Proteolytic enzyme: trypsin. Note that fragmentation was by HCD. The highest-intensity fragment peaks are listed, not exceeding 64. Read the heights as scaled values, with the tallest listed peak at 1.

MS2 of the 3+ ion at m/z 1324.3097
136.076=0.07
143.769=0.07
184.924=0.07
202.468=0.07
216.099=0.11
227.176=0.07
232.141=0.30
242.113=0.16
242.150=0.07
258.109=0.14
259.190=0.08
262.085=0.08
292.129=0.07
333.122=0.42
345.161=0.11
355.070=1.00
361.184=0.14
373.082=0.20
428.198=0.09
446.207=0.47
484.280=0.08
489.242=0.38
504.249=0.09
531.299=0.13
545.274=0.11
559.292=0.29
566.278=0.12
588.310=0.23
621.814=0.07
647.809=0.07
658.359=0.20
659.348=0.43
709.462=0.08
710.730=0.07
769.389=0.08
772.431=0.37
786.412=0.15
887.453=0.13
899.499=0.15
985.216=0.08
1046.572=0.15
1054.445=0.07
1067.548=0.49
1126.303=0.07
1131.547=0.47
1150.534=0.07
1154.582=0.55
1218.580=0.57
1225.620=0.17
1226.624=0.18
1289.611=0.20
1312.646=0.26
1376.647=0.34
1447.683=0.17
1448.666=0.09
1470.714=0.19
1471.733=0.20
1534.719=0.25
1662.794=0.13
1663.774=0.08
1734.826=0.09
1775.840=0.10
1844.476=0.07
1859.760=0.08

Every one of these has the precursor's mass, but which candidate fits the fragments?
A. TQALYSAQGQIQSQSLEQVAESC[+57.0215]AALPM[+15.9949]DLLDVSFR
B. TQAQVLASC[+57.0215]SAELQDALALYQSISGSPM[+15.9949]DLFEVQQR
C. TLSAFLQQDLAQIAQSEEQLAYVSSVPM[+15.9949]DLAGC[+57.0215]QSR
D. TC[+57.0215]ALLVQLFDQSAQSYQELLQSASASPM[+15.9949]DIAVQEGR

Candidate D.

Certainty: 0.99
Fragment assignments: imm(Y) at 136.076 | internal QS at 216.099 | internal LL at 227.176 | y2 at 232.141 | internal QL at 242.150 | internal QE at 258.109 | b2 at 262.085 | internal YQ at 292.129 | b3 at 333.122 | internal C[+57.0215]AL at 345.161 | y3 at 361.184 | b4-H2O at 428.198 | b4 at 446.207 | internal QELL at 484.280 | y4 at 489.242 | internal QLFD at 504.249 | a5 at 531.299 | b5 at 559.292 | y10++ at 566.278 | y5 at 588.310 | b6 at 658.359 | y6 at 659.348 | b7-NH3 at 769.389 | y7 at 772.431 | b7 at 786.412 | y8 at 887.453 | b8 at 899.499 | b9 at 1046.572 | y10-CH4SO at 1067.548 | y10 at 1131.547 | y11-CH4SO at 1154.582 | y11 at 1218.580 | y12-CH4SO at 1225.620 | y12-CH4SO iso1 at 1226.624 | y12 at 1289.611 | y13-CH4SO at 1312.646 | y13 at 1376.647 | y14 at 1447.683 | y15-CH4SO at 1470.714 | y15 at 1534.719